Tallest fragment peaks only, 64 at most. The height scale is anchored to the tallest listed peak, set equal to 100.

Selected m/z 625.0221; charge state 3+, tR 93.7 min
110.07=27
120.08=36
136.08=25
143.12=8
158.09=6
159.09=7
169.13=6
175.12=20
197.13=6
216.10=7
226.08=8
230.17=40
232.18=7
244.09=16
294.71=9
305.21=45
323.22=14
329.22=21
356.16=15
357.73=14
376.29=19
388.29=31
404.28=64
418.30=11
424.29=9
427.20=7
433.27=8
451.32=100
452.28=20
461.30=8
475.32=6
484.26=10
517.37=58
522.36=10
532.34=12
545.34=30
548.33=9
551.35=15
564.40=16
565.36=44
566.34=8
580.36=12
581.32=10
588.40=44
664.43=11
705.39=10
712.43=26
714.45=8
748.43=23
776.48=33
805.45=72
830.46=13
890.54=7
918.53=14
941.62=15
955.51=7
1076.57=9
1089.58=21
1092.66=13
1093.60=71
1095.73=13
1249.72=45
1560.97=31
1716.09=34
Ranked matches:
1. [+304.2071]-VLAC[+57.0215]GLNEFNK[+304.2071] - 0.99
Error: +1.1 ppm; Explained intensity: 41%; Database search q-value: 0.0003; Species: Mus musculus; Order taken from the database: N7-E8
Matched peaks:
110.07=27 <?>
120.08=36 <immonium F>
136.08=25 <?>
143.12=8 <?>
158.09=6 <?>
159.09=7 <?>
169.13=6 <?>
175.12=20 <?>
197.13=6 <?>
216.10=7 <?>
226.08=8 <?>
230.17=40 <?>
232.18=7 <?>
244.09=16 <?>
294.71=9 <?>
305.21=45 <whole tag>
323.22=14 <?>
329.22=21 <?>
356.16=15 <?>
357.73=14 <?>
376.29=19 <a1>
388.29=31 <?>
404.28=64 <b1>
418.30=11 <?>
424.29=9 <?>
427.20=7 <?>
433.27=8 <?>
451.32=100 <y1>
452.28=20 <?>
461.30=8 <?>
475.32=6 <?>
484.26=10 <?>
517.37=58 <b2>
522.36=10 <?>
532.34=12 <?>
545.34=30 <?>
548.33=9 <y2-NH3>
551.35=15 <?>
564.40=16 <?>
565.36=44 <y2>
566.34=8 <?>
580.36=12 <?>
581.32=10 <?>
588.40=44 <b3>
664.43=11 <?>
705.39=10 <?>
712.43=26 <y3>
714.45=8 <?>
748.43=23 <b4>
776.48=33 <?>
805.45=72 <b5>
830.46=13 <?>
890.54=7 <a6>
918.53=14 <b6>
941.62=15 <?>
955.51=7 <y5>
1076.57=9 <?>
1089.58=21 <?>
1092.66=13 <?>
1093.60=71 <?>
1095.73=13 <?>
1249.72=45 <?>
1560.97=31 <?>
1716.09=34 <?>

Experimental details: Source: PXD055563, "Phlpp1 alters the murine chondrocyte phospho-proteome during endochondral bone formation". Organism of origin: Mus musculus. Recorded for this sample: material: chondrocytes; extract: total protein (unenriched); fraction: 02. Peptides were generated by digestion with trypsin. The spectra were recorded on Orbitrap Fusion Lumos.